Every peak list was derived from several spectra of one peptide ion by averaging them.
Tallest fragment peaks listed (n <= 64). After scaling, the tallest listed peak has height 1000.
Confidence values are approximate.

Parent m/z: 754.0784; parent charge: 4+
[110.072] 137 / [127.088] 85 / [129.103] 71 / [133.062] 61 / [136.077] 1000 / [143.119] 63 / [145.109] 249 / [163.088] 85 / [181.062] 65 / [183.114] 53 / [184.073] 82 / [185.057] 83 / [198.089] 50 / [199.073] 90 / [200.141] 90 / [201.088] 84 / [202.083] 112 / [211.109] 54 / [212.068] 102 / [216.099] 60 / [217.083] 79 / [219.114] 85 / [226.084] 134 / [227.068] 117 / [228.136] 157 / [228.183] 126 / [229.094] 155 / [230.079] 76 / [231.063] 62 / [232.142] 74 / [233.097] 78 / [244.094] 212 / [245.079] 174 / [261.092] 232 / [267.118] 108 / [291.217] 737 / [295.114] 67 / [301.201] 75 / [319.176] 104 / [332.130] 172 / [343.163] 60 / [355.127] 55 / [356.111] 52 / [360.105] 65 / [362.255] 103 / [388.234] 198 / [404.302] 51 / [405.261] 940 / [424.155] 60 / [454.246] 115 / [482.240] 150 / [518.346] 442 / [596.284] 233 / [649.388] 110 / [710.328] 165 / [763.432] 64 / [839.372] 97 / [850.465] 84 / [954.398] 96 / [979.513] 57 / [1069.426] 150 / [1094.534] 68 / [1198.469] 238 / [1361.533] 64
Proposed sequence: [iTRAQ4plex]-SSYNNEDDEYMEAVQDESNMINK[iTRAQ4plex] (prob. 0.99)
Elemental formula: C118[13C]6H189N31[15N]2O50S2
Matched intensity: 84%
Residues the ladder does not order: M11-Q15
Peak identities: Imm-Y = 136.077; y2 = 405.261; y1 = 291.217; y3 = 518.346; whole tag = 145.109; b9 = 1198.469; b4 = 596.284; internal-ME = 261.092; internal-NE = 244.094; y2-NH3 = 388.234; internal-ED = 245.079; internal-MEA = 332.130; b5 = 710.328; internal-VQ = 228.136; internal-NN = 229.094; b3 = 482.240; b8 = 1069.426; internal-NE-H2O = 226.084; internal-ED-H2O = 227.068; a3 = 454.246; internal-SN = 202.083; y4 = 649.388; internal-YM-CO = 267.118; b2 = 319.176; b6 = 839.372; b7 = 954.398; internal-ES-H2O = 199.073; internal-VQ-CO = 200.141; y6 = 850.465; internal-EA = 201.088; internal-SN-H2O = 184.073; internal-ES = 217.083; internal-ME-CO = 233.097; b1 = 232.142; y8 = 1094.534; internal-YM = 295.114; internal-EDD = 360.105; b10 = 1361.533; y5 = 763.432; internal-DD = 231.063; internal-VQD = 343.163; internal-EYM = 424.155; internal-NE-CO = 216.099; y7 = 979.513

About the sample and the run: The sample was sourced from Plasmodium falciparum. Spectra were acquired by HCD fragmentation.